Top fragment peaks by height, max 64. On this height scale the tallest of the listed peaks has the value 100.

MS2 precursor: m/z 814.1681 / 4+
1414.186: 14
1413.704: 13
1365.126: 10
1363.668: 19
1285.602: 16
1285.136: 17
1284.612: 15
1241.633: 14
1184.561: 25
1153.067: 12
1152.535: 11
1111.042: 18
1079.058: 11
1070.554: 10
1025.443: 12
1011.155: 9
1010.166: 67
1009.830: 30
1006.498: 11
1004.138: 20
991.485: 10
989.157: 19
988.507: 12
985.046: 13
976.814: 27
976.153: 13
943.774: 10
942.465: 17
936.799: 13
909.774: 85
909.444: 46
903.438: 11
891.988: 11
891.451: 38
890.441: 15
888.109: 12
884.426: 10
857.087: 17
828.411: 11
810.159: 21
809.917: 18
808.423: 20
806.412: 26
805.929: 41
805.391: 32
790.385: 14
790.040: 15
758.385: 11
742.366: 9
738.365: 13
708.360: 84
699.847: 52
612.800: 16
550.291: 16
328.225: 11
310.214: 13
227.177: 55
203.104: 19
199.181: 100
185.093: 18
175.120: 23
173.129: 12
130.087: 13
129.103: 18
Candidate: IITTVGTSIFSNYDNERKDM[+15.9949]RDHLNGIK (prob. 90%)
Formula: C139H225N41O47S
Error: +7.2 ppm
Backbone bonds with an ion: 9 of 27
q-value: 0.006
Source protein: CRISPR-associated protein APE2256 (DEACI_0431, A0A8S0WQR9)
Protein positions: 4-31
Species: Acididesulfobacillus acetoxydans
Order taken from the database: S8-I9, S11-D19, M20-K28
What each peak is: a2 = 199.181, y23(3+) M+1 = 909.774, y26(3+) M+1 = 1010.166, b2 = 227.177, y23(3+) = 909.444, y26(3+) = 1009.830, y19(2+) = 1184.561, y23(2+) = 1363.668, y1-H2O = 129.103, precursor-NH3(4+) = 809.917, y18(2+) = 1111.042, y24(3+) = 942.465, y9(2+) = 550.291, y21(2+) = 1284.612, y22(3+) = 890.441, y19(3+) = 790.040, y25(3+) = 976.153, y1-NH3 = 130.087, b3-H2O = 310.214, b3 = 328.225

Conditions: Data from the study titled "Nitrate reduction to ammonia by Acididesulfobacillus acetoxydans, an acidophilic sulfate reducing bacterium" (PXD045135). The origin of the sample is Acididesulfobacillus acetoxydans. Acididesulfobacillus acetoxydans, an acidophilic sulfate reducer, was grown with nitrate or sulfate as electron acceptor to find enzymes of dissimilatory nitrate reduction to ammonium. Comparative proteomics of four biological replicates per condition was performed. The sample: strain: DSM 29876; material: cells; medium: anoxic basal medium with glycerol and yeast extract; time: mid-exponential phase; treatment: sulfate as electron acceptor (20 mM sulfate). The peptides result from digestion with trypsin. Instrument: Orbitrap Exploris 480 (fragmentation by HCD).